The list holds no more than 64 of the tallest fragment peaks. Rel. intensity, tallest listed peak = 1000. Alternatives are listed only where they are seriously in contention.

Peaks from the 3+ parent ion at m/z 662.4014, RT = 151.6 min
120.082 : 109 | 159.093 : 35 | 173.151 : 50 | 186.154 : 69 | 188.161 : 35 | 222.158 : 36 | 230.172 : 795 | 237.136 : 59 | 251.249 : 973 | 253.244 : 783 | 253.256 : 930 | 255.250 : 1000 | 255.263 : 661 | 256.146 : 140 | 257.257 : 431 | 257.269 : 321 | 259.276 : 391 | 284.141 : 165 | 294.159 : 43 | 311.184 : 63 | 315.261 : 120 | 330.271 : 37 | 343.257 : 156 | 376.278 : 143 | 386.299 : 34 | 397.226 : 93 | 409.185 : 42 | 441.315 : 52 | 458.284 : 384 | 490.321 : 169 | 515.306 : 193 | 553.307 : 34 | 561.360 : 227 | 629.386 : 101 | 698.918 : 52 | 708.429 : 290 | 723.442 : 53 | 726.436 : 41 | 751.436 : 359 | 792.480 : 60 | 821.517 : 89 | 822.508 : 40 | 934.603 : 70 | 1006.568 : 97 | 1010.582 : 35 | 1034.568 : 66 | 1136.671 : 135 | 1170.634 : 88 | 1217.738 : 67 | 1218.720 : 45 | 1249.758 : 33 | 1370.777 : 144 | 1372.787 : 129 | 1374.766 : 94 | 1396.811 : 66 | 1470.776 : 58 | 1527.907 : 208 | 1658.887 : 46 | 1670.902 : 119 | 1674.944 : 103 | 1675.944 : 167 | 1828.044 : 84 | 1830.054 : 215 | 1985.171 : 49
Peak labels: 376.278 (y1 +K[+229.1629]), 490.321 (y2 +N), 561.360 (y3 +A), 708.429 (y4 +F), 821.517 (y5 +L), 934.603 (y6 +L), 1217.738 (y8 +PW), 1527.907 (y11 +GPR), 343.257 (b1 +[+229.1629]-I), 458.284 (b2 +D), 515.306 (b3 +G), 751.436 (b5-NH3), 1034.568 (b7-NH3), 315.261 (a1), 311.184 (internal GPR), 397.226 (internal PWL), 120.082 (imm F), 159.093 (imm W), 230.172 (tag ion)
Top candidate: [+229.1629]-IDGPRPWLLFANK[+229.1629]
Confidence: 99%
Mods: a TMT 6/10/11-plex tag on the N-terminus and a TMT 6/10/11-plex tag on K13
Chemical formula: C89[13C]8H151N21[15N]2O21
Error: +8.0 ppm
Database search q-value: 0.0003

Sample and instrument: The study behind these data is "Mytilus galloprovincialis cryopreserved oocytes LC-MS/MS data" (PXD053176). The sample derives from Mytilus galloprovincialis. The sample: material: oocytes; multiplexed conditions: seawater control, DMSO 1.5 M, ethylene glycol 1.5 M, each cryoprotectant with flash freezing or monitored slow freezing; fraction: 8. Protease: trypsin. Analysis was carried out on LTQ Orbitrap Elite.